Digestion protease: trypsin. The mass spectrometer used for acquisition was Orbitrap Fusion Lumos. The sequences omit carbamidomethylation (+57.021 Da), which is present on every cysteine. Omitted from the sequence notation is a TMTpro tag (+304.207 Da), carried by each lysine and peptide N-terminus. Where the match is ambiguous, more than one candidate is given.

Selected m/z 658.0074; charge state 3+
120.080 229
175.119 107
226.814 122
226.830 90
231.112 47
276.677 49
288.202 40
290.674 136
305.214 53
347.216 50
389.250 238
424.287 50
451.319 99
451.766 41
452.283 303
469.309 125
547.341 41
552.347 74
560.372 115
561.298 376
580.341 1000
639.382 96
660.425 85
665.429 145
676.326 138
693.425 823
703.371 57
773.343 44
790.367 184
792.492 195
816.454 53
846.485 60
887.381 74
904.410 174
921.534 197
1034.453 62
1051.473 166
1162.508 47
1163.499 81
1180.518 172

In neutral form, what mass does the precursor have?
The expression (m/z − 1.00728) × 3 evaluates to 1971.000 Da.

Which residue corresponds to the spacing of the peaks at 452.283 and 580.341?
Gap: 128.058 | Match: glutamine (Q) | Residue mass: 128.059

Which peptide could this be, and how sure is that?
FQLVEFNNDGDTLR
Certainty: almost certain
Lower-ranked matches: none in contention

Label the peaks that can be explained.
immonium F = 120.080 | y1 = 175.119 | y2 = 288.202 | cleaved tag = 305.214 | y3 = 389.250 | a1 = 424.287 | b1 = 452.283 | a2 = 552.347 | y5 = 561.298 | b2 = 580.341 | a3 = 665.429 | y6 = 676.326 | b3 = 693.425 | y7-NH3 = 773.343 | y7 = 790.367 | b4 = 792.492 | y8-NH3 = 887.381 | y8 = 904.410 | b5 = 921.534 | y9-NH3 = 1034.453 | y9 = 1051.473 | y10-H2O = 1162.508 | y10-NH3 = 1163.499 | y10 = 1180.518

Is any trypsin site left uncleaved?
No, none.

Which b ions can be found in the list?
b1, b2, b3, b4 and b5.

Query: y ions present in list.
y1, y2, y3, y5, y6, y7, y8, y9 and y10.

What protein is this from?
Putative pirin-related protein (Bd0309, Q6MQZ2), residues 213 to 226.